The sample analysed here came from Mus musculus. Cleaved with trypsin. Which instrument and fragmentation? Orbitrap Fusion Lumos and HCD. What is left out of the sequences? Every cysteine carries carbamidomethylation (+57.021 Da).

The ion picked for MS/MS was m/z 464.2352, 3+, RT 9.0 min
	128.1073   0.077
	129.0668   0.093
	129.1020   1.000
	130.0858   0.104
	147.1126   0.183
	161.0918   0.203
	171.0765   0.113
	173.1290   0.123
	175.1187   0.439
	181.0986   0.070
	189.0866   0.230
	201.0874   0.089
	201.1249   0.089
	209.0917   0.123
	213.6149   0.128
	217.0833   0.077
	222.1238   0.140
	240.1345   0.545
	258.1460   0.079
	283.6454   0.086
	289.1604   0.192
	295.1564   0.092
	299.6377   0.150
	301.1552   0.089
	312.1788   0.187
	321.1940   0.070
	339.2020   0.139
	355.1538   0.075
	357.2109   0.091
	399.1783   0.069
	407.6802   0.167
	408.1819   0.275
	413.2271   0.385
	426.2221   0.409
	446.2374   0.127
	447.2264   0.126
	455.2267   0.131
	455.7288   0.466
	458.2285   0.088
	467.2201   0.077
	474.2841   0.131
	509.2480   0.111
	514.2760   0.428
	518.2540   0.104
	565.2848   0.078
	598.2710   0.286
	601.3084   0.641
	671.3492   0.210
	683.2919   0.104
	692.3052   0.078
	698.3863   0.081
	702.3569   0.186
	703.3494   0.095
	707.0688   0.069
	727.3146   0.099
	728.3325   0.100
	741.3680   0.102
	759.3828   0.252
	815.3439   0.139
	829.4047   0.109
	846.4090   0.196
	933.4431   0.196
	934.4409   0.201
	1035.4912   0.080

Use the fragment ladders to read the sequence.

For precursor m/z 464.2352 and charge 3+: neutral mass 1389.684 Da.

For the y series, read from the C-terminus and start from water plus a proton (19.018):
y1 175.1187: +156.1009 = R
y2 312.1788: +137.0601 = H
y3 413.2271: +101.0483 = T
y4 514.2760: +101.0489 = T
y5 601.3084: +87.0324 = S
y6 702.3569: +101.0485 = T
y7 759.3828: +57.0259 = G
y8 846.4090: +87.0262 = S
y9 933.4431: +87.0341 = S
Step from the last y ion to MH+: 457.25 = an unread stretch

b series (read from the N-terminus; start 1.007, a proton):
b2 258.1460: +257.1387 = a gap consistent with E + K, or R + T
b3 357.2109: +99.0649 = V

b 357.2109 plus y 933.4431 differs from the neutral mass plus two protons by 101.04 = T

Result: (257.1387 Da)VTSSGTSTTHR, incomplete where a mass is shown.

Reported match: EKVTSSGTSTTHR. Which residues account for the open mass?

EK accounts for the 257.1387 gap (calc. 257.138).
Total: 1389.685 Da calculated, 1389.684 Da from the precursor.

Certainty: 99%
Peak identities: y1 175.12, b2-H2O 240.13, b2 258.15, y2-NH3 295.16, y5++ 301.16, y2 312.18, b3-H2O 339.20, b3 357.21, y3 413.23, prec-H2O+++ 458.23, y9++ 467.22, y4 514.28, y5 601.31, y6 702.36, y7-H2O 741.37, y7 759.38, y8 846.41, y9 933.44, y9 isotope 934.44